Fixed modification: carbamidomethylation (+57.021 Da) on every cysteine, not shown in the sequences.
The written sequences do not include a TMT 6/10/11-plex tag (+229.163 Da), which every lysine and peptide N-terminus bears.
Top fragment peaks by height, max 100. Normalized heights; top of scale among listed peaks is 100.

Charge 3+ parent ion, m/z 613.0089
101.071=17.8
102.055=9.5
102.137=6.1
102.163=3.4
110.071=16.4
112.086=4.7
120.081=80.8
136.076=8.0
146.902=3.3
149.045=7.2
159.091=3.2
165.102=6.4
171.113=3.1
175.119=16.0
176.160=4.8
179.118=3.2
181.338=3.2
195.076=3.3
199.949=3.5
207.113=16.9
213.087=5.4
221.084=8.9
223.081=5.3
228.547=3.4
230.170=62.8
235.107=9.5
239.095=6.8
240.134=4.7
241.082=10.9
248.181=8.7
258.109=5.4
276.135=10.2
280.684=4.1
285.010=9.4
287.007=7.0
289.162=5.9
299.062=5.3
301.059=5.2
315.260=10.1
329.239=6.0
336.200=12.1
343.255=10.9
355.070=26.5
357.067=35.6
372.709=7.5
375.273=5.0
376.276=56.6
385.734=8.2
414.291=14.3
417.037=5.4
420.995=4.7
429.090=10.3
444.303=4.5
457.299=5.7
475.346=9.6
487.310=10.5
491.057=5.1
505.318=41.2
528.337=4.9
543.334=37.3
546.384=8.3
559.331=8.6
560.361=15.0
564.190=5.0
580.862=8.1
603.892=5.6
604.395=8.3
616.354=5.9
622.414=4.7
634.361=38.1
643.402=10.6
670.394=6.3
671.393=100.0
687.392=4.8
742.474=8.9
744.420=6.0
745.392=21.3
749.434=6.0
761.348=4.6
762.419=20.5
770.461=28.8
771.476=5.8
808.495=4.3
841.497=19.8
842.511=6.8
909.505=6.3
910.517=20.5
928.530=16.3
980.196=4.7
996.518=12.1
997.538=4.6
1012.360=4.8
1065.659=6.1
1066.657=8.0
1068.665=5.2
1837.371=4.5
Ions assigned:
m/z 376.276: y1
m/z 505.318: y2
m/z 634.361: y3
m/z 762.419: y4
m/z 996.518: y6
m/z 343.255: b1
m/z 414.291: b2
m/z 543.334: b3
m/z 671.393: b4
m/z 770.461: b5
m/z 841.497: b6
m/z 928.530: b7
m/z 487.310: y2-H2O
m/z 616.354: y3-H2O
m/z 745.392: y4-NH3
m/z 372.709: y4-H2O++
m/z 910.517: b7-H2O
m/z 315.260: a1
m/z 171.113: internal VA
m/z 207.113: internal SF-CO
m/z 235.107: internal SF
m/z 258.109: internal EQ
m/z 276.135: internal FQ
m/z 101.071: Imm-Q
m/z 102.055: Imm-E
m/z 120.081: Imm-F
m/z 230.170: intact tag
Proposed sequence: IAEQVASFQEEK (99%)
Mods: only the fixed ones
Molecular formula: C76[13C]8H135N17[15N]2O26
Monoisotopic mass: 1836.0035 Da
Intensity explained: 58%
Taxon: Rattus norvegicus
Observed mass: 1836.005 Da

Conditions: The sample was prepared from Rattus norvegicus. Sample conditions: strain: INS-1E; material: cell lysate; medium: Krebs-Ringer bicarbonate HEPES buffer; multiplexed conditions: high glucose 16.7 mM and low glucose 2.5 mM at 5, 30 and 60 min. The proteins had been digested by trypsin. The spectra were recorded on LTQ Orbitrap Elite.